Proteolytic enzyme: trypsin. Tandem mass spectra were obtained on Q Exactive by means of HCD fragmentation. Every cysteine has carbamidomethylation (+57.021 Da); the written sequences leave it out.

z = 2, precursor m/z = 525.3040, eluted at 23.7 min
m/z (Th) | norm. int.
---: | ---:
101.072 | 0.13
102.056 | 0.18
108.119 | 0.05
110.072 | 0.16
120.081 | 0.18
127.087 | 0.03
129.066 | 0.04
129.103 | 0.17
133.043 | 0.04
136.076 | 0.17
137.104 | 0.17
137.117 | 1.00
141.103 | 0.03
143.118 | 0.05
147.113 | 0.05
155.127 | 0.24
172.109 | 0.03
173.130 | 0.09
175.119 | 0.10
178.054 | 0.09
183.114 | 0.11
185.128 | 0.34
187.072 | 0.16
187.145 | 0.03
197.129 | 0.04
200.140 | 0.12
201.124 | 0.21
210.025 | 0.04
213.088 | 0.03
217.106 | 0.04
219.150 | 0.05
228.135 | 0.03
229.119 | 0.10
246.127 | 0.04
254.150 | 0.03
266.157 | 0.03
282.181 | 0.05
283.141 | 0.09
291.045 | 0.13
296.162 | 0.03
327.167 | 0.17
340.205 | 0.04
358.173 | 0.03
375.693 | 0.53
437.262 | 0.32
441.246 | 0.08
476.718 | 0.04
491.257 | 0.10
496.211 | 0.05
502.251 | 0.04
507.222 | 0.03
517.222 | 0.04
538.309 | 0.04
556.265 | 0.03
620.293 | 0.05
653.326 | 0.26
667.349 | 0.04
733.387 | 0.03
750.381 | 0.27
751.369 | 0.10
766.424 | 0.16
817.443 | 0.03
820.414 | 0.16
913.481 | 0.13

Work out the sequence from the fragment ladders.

From precursor m/z 525.3040 and charge 2+, the neutral mass comes to 1048.593 Da.

Reading from the C-terminal end, the y series starts at water plus a proton (19.018):
y1 155.127: +136.109 = K(+8.01)
y3 340.205: +185.078 = a gap, perhaps A + N, or G + Q
y4 437.262: +97.057 = P
y5 538.309: +101.047 = T
y6 667.349: +129.040 = E
y7 766.424: +99.075 = V
y8 913.481: +147.057 = F
MH+ exceeds the last y ion by 136.12, corresponding to K(+8.01)

Together the steps give K[Label:13C(6)15N(2)]FVETP[185.078 Da]K[Label:13C(6)15N(2)], with each open stretch written as its mass.

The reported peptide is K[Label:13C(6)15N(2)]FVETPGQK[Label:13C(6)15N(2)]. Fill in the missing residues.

185.078 Da is GQ, whose residues add up to 185.080.
Whole peptide: calculated 1048.589 Da, measured 1048.593.

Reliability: almost certain, 99%
Identified fragments:
137.117 → y1-H2O
375.693 → b7-NH3++
437.262 → y4
750.381 → b7-NH3
155.127 → y1
120.081 → Imm-F
102.056 → Imm-E
766.424 → y7
913.481 → y8
101.072 → Imm-Q
283.141 → internal PGQ
340.205 → y3
667.349 → y6
538.309 → y5
266.157 → y2-NH3